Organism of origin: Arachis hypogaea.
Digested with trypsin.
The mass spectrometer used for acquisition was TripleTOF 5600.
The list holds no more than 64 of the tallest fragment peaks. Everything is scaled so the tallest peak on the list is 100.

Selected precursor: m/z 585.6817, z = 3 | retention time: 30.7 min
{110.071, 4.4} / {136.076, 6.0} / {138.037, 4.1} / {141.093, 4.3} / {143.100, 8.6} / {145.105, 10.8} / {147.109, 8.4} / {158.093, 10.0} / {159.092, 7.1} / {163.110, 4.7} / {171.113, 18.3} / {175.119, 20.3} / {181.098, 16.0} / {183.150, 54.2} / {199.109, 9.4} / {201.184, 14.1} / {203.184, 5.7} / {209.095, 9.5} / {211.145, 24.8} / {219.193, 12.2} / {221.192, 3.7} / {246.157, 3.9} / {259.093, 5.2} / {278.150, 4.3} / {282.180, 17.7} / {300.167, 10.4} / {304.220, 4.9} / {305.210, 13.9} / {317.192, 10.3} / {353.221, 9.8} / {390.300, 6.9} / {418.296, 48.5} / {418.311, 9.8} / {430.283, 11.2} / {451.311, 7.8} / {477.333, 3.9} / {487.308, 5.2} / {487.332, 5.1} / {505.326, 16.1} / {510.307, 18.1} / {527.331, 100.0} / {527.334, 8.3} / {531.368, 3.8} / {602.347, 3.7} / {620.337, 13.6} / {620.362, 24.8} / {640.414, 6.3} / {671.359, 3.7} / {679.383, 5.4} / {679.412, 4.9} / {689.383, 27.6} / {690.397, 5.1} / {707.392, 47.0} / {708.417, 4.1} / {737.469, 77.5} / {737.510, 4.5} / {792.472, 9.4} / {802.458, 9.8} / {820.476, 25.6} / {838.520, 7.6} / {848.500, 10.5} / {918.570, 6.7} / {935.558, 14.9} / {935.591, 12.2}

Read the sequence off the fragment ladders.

The precursor sits at m/z 585.6817 with charge 3+, so the neutral mass is 1754.023 Da.

y series, read from the C-terminus, beginning at water plus a proton (19.018):
y1 175.119: +156.101 = R
y2 246.157: +71.038 = A
y3 317.192: +71.035 = A
y4 430.283: +113.091 = L/I
y5 527.331: +97.048 = P
y6 640.414: +113.083 = L/I
y7 737.469: +97.055 = P
y8 838.520: +101.051 = T
y9 935.558: +97.038 = P
MH+ - last y ion: 819.47 = a gap of unknown composition

b fragments, read from the N-terminus, starting with one proton (1.007):
b1 418.296: +417.289 = L/I with the terminal +304.21
b2 505.326: +87.030 = S
b3 620.362: +115.036 = tentatively D
b4 707.392: +87.030 = S
b5 820.476: +113.084 = L/I

Sequence with mass gaps: (+304.21)-LS[115.036]SLPTPLPLAAR. L = Leu or Ile.

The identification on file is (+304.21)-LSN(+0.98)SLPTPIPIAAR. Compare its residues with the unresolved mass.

Gap 115.036 -> N(+0.98) (115.027)
The peptide's calculated mass is 1754.024 Da.

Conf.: almost certain, 99%
Identified fragments: y1-NH3 = 158.093 | internal PT-CO = 171.113 | y1 = 175.119 | internal PT-H2O = 181.098 | internal LP-CO = 183.150 | internal PT = 199.109 | internal LP = 211.145 | y2 = 246.157 | internal PIA = 282.180 | y3-NH3 = 300.167 | y3 = 317.192 | internal PIAA = 353.221 | a1 = 390.300 | b1 = 418.296 | y4 = 430.283 | a2 = 477.333 | b2 = 505.326 | y5-NH3 = 510.307 | y5 = 527.331 | b3-H2O = 602.347 | b3 = 620.362 | y6 = 640.414 | b4-H2O = 689.383 | b4 = 707.392 | y7 = 737.469 | b5-H2O = 802.458 | b5 = 820.476 | y8 = 838.520 | y9 = 935.558